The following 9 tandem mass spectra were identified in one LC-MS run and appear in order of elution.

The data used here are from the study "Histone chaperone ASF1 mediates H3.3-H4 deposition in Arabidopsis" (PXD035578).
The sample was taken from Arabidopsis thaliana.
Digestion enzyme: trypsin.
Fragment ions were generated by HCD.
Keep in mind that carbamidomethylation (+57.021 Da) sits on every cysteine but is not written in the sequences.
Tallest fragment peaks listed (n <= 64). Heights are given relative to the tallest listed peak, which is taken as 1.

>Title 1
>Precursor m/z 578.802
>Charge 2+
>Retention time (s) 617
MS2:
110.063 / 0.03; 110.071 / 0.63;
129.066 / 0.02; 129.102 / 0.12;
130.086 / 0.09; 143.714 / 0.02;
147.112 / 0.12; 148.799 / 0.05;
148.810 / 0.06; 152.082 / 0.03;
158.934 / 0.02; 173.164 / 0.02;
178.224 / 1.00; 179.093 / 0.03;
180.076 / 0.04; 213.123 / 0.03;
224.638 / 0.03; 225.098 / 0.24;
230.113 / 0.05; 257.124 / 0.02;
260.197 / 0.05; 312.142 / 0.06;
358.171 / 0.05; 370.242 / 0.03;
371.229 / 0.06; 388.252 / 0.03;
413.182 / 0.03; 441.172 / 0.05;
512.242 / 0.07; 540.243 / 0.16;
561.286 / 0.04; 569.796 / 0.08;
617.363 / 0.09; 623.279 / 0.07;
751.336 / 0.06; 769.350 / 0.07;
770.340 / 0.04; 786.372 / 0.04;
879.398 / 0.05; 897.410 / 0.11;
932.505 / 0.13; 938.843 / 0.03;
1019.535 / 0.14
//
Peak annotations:
- 147.112: y1
- 260.197: y2
- 388.252: y3
- 617.363: y5
- 932.505: y8
- 1019.535: y9
- 225.098: b2
- 441.172: b4
- 540.243: b5
- 769.350: b7
- 897.410: b8
- 129.102: y1-H2O
- 130.086: y1-NH3
- 370.242: y3-H2O
- 371.229: y3-NH3
- 623.279: b6-H2O
- 312.142: b6-H2O^2+
- 751.336: b7-H2O
- 879.398: b8-H2O
- 569.796: precursor-H2O^2+
- 230.113: int. TQ
- 257.124: int. QQ
- 358.171: int. TQQ
- 110.071: imm H
Likeliest peptide: HSSEVTQQIK - almost certain, 99%
Modified residues: none; Backbone bonds with an ion: 7 of 9; Precursor neutral mass: 1155.589 Da

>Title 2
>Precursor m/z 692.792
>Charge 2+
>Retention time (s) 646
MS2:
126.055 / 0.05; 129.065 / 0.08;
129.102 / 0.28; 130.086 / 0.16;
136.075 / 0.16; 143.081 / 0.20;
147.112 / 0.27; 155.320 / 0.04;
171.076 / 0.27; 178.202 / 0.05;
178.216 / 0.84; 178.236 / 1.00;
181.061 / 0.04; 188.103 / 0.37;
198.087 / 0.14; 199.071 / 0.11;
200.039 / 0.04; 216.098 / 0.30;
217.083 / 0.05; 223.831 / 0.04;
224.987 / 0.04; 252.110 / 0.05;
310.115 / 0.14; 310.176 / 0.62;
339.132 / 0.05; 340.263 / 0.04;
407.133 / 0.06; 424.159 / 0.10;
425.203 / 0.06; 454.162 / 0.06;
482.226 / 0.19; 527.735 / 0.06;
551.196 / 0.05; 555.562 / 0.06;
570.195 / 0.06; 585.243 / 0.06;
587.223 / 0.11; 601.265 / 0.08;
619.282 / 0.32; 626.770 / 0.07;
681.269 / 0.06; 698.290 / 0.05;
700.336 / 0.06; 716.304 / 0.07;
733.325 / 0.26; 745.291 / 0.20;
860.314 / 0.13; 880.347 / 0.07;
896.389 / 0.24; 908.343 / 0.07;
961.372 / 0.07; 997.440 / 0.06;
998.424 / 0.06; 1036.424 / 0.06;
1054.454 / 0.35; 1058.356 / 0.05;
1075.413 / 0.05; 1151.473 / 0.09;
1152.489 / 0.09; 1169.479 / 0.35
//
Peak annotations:
- 147.112: y1
- 310.176: y2
- 425.203: y3
- 482.226: y4
- 619.282: y5
- 733.325: y6
- 896.389: y7
- 997.440: y8
- 1054.454: y9
- 527.735: y9^2+
- 1169.479: y10
- 585.243: y10^2+
- 216.098: b2
- 1075.413: b10
- 129.102: y1-H2O
- 130.086: y1-NH3
- 601.265: y5-H2O
- 716.304: y6-NH3
- 1151.473: y10-H2O
- 626.770: y11-H2O^2+
- 198.087: b2-H2O
- 199.071: b2-NH3
- 188.103: a2
- 217.083: int. TD
- 252.110: int. NH
- 310.115: int. HGD
- 424.159: int. NHGD
- 136.075: imm Y
Likeliest peptide: NTDGTYNHGDYK - almost certain, 99%
Modified residues: none; Backbone bonds with an ion: 10 of 11; Precursor neutral mass: 1383.569 Da

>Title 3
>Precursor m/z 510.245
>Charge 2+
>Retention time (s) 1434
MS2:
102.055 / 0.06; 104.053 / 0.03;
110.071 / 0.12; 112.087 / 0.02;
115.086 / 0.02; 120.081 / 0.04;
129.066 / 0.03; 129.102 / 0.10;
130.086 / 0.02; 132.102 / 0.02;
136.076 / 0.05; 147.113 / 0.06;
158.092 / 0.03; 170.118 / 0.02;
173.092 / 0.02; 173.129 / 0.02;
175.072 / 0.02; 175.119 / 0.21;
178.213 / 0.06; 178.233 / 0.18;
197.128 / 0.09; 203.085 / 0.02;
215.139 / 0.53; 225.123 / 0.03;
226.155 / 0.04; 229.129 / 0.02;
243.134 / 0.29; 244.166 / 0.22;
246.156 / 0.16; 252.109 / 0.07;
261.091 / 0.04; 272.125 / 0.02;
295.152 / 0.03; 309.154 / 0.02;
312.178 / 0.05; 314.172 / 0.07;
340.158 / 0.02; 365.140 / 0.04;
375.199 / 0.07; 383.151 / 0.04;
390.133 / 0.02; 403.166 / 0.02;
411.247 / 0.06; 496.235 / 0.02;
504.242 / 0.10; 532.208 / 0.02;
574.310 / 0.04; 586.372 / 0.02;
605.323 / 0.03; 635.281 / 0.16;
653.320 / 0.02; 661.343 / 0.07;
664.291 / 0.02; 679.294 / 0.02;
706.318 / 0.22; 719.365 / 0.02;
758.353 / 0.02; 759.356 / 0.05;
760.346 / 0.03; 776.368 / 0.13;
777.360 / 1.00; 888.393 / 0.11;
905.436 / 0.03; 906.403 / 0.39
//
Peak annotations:
- 175.119: y1
- 246.156: y2
- 375.199: y3
- 504.242: y4
- 635.281: y5
- 706.318: y6
- 777.360: y7
- 906.403: y8
- 243.134: b2
- 314.172: b3
- 158.092: y1-NH3
- 229.129: y2-NH3
- 888.393: y8-H2O
- 225.123: b2-H2O
- 215.139: a2
- 203.085: int. AM
- 261.091: int. ME
- 272.125: int. EAA
- 390.133: int. MEE
- 403.166: int. EAAM
- 102.055: imm E
- 104.053: imm M
- 112.087: imm R-NH3
Likeliest peptide: IEAAMEEAR - almost certain, 99%
Modified residues: none; Backbone bonds with an ion: 8 of 8; Precursor neutral mass: 1018.475 Da
Probably mixed in: EIDSYVHR (2+, m/z 509.75): y2 312.178, y3 411.247, y4 574.310, y5 661.343, y6 776.368

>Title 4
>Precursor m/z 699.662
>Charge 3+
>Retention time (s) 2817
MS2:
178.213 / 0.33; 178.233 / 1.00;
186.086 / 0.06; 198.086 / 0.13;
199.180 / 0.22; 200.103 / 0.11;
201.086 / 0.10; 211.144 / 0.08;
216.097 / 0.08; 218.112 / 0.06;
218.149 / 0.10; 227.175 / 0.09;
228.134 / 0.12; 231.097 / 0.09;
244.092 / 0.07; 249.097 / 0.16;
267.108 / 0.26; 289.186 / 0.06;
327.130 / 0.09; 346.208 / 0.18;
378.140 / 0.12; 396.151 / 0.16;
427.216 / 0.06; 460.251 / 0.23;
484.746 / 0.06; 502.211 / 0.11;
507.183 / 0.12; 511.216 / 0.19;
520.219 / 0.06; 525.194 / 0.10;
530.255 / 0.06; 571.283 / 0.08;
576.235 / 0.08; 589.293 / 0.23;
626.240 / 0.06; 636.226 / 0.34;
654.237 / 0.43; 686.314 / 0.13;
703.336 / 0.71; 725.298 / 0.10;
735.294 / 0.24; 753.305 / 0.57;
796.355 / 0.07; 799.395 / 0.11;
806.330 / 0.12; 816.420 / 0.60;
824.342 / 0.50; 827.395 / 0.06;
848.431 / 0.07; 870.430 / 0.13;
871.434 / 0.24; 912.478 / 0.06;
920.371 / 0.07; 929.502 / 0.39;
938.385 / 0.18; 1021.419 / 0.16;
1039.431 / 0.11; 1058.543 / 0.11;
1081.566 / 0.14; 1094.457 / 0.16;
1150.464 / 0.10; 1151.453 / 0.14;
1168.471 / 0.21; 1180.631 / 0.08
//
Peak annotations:
- 218.149: y2
- 289.186: y3
- 346.208: y4
- 460.251: y5
- 589.293: y6
- 703.336: y7
- 816.420: y8
- 929.502: y9
- 1058.543: y10
- 267.108: b2
- 396.151: b3
- 525.194: b4
- 654.237: b5
- 753.305: b6
- 824.342: b7
- 938.385: b8
- 1039.431: b9
- 520.219: b9^2+
- 1168.471: b10
- 571.283: y6-H2O
- 686.314: y7-NH3
- 799.395: y8-NH3
- 912.478: y9-NH3
- 249.097: b2-H2O
- 378.140: b3-H2O
- 507.183: b4-H2O
- 636.226: b5-H2O
- 735.294: b6-H2O
- 806.330: b7-H2O
- 920.371: b8-H2O
- 1021.419: b9-H2O
- 511.216: b9-H2O^2+
- 1150.464: b10-H2O
- 1151.453: b10-NH3
- 626.240: a5
- 186.086: int. AN
- 198.086: int. NT-H2O
- 199.180: int. LL-CO
- 200.103: int. GAA
- 216.097: int. NT
- 227.175: int. LL
- 228.134: int. LN
- 231.097: int. TE
- 244.092: int. NE
Likeliest peptide: EHEEEVANTELLNENGAAK - almost certain, 99%
Modified residues: none; Backbone bonds with an ion: 16 of 18; Precursor neutral mass: 2095.964 Da

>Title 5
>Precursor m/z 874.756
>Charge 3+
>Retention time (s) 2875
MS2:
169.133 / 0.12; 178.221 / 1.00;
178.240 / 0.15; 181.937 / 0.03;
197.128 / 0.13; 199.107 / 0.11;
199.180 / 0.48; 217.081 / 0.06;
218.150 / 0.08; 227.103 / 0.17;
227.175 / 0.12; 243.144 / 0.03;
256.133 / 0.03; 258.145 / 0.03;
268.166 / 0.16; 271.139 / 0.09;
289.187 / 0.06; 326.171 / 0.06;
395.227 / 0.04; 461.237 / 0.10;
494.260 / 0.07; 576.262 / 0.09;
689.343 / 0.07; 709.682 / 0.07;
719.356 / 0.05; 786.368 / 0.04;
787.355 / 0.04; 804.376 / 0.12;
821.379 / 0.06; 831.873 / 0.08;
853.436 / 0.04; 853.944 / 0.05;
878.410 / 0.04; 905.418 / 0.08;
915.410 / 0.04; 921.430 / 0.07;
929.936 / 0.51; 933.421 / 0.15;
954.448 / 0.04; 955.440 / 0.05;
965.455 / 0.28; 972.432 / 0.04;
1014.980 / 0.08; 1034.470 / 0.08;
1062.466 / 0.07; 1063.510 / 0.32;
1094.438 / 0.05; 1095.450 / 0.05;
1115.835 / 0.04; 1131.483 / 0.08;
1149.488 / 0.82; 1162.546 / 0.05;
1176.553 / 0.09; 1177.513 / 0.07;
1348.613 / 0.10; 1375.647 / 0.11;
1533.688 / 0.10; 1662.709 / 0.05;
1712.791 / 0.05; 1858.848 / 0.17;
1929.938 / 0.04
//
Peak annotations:
- 218.150: y2
- 289.187: y3
- 719.356: y7
- 905.418: y9
- 1034.470: y10
- 1162.546: y11
- 1348.613: y13
- 1533.688: y15
- 831.873: y16^2+
- 1858.848: y18
- 929.936: y18^2+
- 1929.938: y19
- 965.455: y19^2+
- 1014.980: y20^2+
- 1063.510: y21^2+
- 1176.553: y23^2+
- 271.139: b3
- 921.430: y18-NH3^2+
- 243.144: a3
- 268.166: int. PVA
- 326.171: int. EPV
- 494.260: int. PEPVA
Likeliest peptide: AAQPEPVAPVENAGEKEGEEETAAAK - almost certain, 99%
Modified residues: none; Backbone bonds with an ion: 14 of 25; Precursor neutral mass: 2621.246 Da

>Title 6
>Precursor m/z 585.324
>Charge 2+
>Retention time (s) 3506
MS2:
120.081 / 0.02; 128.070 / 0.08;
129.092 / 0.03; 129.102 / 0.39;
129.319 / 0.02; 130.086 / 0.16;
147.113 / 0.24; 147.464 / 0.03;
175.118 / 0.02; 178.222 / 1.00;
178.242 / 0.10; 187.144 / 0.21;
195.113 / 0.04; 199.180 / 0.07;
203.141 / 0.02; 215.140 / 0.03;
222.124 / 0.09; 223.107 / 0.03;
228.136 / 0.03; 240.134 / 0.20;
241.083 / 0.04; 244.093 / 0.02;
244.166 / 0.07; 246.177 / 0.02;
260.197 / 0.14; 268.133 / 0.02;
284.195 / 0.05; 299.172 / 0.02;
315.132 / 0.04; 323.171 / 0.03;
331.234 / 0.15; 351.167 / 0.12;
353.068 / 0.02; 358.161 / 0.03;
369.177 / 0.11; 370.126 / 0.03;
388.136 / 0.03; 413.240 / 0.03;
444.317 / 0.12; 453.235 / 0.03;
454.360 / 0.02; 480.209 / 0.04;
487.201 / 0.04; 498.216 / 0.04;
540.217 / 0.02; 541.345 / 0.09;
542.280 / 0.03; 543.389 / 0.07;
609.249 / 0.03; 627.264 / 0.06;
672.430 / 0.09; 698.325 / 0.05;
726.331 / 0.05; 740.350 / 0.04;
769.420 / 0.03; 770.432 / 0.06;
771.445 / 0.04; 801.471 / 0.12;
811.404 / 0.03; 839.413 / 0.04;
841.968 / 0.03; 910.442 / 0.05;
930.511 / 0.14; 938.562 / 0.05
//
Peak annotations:
- 147.113: y1
- 260.197: y2
- 331.234: y3
- 444.317: y4
- 543.389: y5
- 672.430: y6
- 801.471: y7
- 930.511: y8
- 240.134: b2
- 369.177: b3
- 498.216: b4
- 627.264: b5
- 726.331: b6
- 839.413: b7
- 910.442: b8
- 129.102: y1-H2O
- 130.086: y1-NH3
- 222.124: b2-H2O
- 223.107: b2-NH3
- 351.167: b3-H2O
- 480.209: b4-H2O
- 609.249: b5-H2O
- 284.195: int. VLA
- 358.161: int. EEV
- 370.126: int. EEE-H2O
- 388.136: int. EEE
- 413.240: int. EVLA
- 487.201: int. EEEV
Likeliest peptide: [Gln->pyro-Glu]-QKEEEVLALK - almost certain, 99%
Modified residues: cyclisation to pyroglutamate on the N-terminus; Backbone bonds with an ion: 8 of 9; Precursor neutral mass: 1168.633 Da

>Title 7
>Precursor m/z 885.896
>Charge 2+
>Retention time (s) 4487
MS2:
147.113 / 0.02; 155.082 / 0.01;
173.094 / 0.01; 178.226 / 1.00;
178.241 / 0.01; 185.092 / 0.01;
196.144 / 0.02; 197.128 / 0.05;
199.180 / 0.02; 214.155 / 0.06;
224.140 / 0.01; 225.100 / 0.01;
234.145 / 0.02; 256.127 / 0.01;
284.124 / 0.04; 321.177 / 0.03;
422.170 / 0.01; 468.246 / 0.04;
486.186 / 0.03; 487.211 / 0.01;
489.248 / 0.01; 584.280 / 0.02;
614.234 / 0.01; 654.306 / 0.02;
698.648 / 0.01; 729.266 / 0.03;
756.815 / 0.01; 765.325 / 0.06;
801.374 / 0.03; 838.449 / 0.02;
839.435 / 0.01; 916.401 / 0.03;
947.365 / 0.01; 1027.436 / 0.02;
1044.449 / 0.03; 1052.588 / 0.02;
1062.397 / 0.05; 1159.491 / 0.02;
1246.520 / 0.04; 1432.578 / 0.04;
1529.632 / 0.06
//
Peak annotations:
- 147.113: y1
- 234.145: y2
- 321.177: y3
- 468.246: y4
- 654.306: y6
- 801.374: y7
- 916.401: y8
- 1044.449: y9
- 1159.491: y10
- 1246.520: y11
- 1432.578: y13
- 1529.632: y14
- 765.325: y14^2+
- 1027.436: y9-NH3
- 756.815: y14-NH3^2+
- 224.140: b2-H2O
- 214.155: a2
- 284.124: int. PGE
- 486.186: int. PGESD
Likeliest peptide: QLPGESDQDFADFSSK - almost certain, 99%
Modified residues: none; Backbone bonds with an ion: 12 of 15; Precursor neutral mass: 1769.777 Da

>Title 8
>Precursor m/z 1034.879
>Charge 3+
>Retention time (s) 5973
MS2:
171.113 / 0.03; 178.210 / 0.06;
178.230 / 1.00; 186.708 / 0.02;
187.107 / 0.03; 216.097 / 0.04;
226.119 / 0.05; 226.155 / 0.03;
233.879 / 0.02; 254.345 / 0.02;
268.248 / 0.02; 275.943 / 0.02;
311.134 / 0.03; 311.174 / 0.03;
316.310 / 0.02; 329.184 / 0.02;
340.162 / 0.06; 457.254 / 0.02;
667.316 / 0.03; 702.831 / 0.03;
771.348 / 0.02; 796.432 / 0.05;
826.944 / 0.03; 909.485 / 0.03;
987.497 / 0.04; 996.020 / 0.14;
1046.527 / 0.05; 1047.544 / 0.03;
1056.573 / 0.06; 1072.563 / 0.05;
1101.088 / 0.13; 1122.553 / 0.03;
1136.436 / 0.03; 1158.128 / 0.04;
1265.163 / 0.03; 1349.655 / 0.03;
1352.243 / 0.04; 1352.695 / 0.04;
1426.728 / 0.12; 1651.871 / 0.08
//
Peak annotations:
- 457.254: y5
- 796.432: y8
- 1056.573: y10
- 1426.728: y14
- 1651.871: y16
- 996.020: y19^2+
- 1101.088: y21^2+
- 1265.163: y24^2+
- 171.113: b2
- 329.184: b4
- 987.497: y19-NH3^2+
- 311.174: b4-H2O
- 771.348: b9-H2O
- 226.119: int. GPA
- 340.162: int. PQN
Likeliest peptide: VAASASSSQLPLPQNPKPSADFLPLEGGPAR - highly likely, 90%
Modified residues: none; Backbone bonds with an ion: 10 of 30; Protein: AT5g04600/T32M21_200 (T32M21_200, Q9LZ65); Position in protein: 16-46; Precursor neutral mass: 3101.615 Da

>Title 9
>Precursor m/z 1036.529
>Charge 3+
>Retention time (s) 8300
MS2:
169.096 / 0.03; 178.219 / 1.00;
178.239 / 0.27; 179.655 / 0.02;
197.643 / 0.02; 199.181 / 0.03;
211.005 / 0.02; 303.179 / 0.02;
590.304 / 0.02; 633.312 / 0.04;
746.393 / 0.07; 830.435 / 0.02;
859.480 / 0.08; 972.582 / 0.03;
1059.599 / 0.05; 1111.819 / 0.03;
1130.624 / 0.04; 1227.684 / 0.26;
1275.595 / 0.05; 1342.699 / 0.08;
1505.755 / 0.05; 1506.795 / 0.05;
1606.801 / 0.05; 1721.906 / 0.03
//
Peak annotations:
- 303.179: y3
- 633.312: y6
- 746.393: y7
- 859.480: y8
- 972.582: y9
- 1059.599: y10
- 1130.624: y11
- 1227.684: y12
- 1342.699: y13
- 1505.755: y14
- 1606.801: y15
- 830.435: b8
- 1275.595: b12
Likeliest peptide: FDLKPSAASNDELLTYDPASIIICAVGAR - highly likely, 90%
Modified residues: only the fixed ones; Backbone bonds with an ion: 13 of 28; Precursor neutral mass: 3106.565 Da